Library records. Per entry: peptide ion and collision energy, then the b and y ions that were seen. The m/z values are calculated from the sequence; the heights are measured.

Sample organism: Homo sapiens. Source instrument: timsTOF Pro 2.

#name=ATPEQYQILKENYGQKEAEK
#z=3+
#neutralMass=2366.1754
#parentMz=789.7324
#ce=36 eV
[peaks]
347.193|327 [y3];
395.209|588 [y7++];
476.235|187 [y4];
476.740|93 [y8++];
533.762|971 [y9++];
598.283|952 [y10++];
604.330|93 [y5];
662.331|616 [y11++];
690.309|224 [b6];
718.873|401 [y12++];
732.389|448 [y6];
775.415|233 [y13++];
789.410|355 [y7];
789.894|719 [b13++];
818.368|233 [b7];
839.444|756 [y14++];
920.976|504 [y15++];
931.452|570 [b8];
946.481|840 [b16++];
952.473|327 [y8];
985.005|495 [y16++];
1046.521|458 [b18++];
1049.526|103 [y17++];
1066.516|318 [y9];
1098.053|999 [y18++];
1172.631|588 [b10];
1195.559|205 [y10];
1436.738|103 [y12]

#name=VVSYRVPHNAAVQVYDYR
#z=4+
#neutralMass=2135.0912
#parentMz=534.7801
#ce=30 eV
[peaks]
227.108|273 [y3++];
303.174|443 [b5++];
338.182|999 [y2];
401.235|782 [b7++];
449.239|226 [b4];
453.209|537 [y3];
469.764|659 [b8++];
526.785|688 [b9++];
562.304|405 [b10++];
597.823|754 [b11++];
605.341|94 [b5];
616.273|650 [y4];
647.357|264 [b12++];
704.409|330 [b6];
715.341|500 [y5];
801.462|452 [b7];
842.452|339 [b15++];
843.400|339 [y6];
844.437|547 [y14++];
1123.601|113 [b10];
1194.638|226 [b11]

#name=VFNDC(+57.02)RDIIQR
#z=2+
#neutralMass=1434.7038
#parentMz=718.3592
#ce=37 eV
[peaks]
303.178|191 [y2];
416.262|191 [y3];
529.346|940 [y4];
644.373|999 [y5];
907.373|764 [b7];
1020.457|661 [b8];
1133.541|735 [b9];
1261.599|558 [b10]

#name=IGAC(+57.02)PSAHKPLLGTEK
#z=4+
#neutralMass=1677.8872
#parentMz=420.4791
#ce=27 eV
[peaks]
242.150|300 [b3];
276.155|161 [y2];
377.203|476 [y3];
379.226|307 [y7++];
434.225|177 [y4];
511.803|323 [y9++];
547.309|300 [y5];
547.322|323 [y10++];
590.838|215 [y11++];
639.364|507 [y12++];
660.393|453 [y6];
757.445|999 [y7];
885.540|77 [y8];
1245.677|154 [b12]

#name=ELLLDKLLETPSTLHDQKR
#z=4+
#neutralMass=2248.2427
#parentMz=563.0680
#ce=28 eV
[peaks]
243.134|274 [b2];
398.725|183 [y6++];
431.272|310 [y3];
449.249|260 [y7++];
492.765|626 [y8++];
541.291|999 [y9++];
546.299|549 [y4];
591.815|211 [y10++];
633.371|77 [b11++];
656.336|436 [y11++];
683.358|70 [y5];
712.424|239 [b6];
769.420|380 [y13++];
796.442|169 [y6];
825.508|338 [b7];
890.981|577 [y15++];
897.490|324 [y7];
984.522|380 [y8];
1081.575|246 [y9]

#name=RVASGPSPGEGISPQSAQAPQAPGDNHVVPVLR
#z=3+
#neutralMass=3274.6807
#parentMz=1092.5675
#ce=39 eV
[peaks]
484.324|244 [y4];
583.393|233 [y5];
598.307|644 [b13++];
637.354|133 [y12++];
749.910|433 [y14++];
819.520|122 [y7];
849.458|300 [y16++];
933.563|255 [y8];
1041.048|111 [y20++];
1048.590|111 [y9];
1202.664|255 [y11];
1396.689|999 [b29++];
1498.812|322 [y14];
1578.787|111 [b17];
1697.908|155 [y16]